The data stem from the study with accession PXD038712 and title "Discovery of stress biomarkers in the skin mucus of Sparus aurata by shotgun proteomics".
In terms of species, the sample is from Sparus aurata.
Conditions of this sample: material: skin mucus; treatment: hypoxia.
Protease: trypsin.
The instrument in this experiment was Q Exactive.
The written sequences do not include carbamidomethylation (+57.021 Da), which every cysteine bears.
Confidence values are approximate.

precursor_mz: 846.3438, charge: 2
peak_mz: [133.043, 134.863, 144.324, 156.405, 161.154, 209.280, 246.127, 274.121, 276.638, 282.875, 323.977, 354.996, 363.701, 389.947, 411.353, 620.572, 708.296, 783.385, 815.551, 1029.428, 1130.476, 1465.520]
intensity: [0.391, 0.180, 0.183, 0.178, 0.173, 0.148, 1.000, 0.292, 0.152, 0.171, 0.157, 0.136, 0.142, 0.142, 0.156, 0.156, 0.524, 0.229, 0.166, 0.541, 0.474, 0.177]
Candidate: CLCQTGTYGTNCEK
Confidence: strong, 90%
Other contenders: none found
Calculated monoisotopic mass: 1690.6749 Da | Error: -1.1 ppm | Backbone bonds with an ion: 4 of 13 | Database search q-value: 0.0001 | Taxon: Sparus aurata | Measured neutral mass: 1690.673 Da
Matched peaks:
| m/z | ion |
|---|---|
| 133.043 | a1 |
| 246.127 | a2 |
| 274.121 | b2 |
| 708.296 | y6 |
| 1029.428 | y9 |
| 1130.476 | y10 |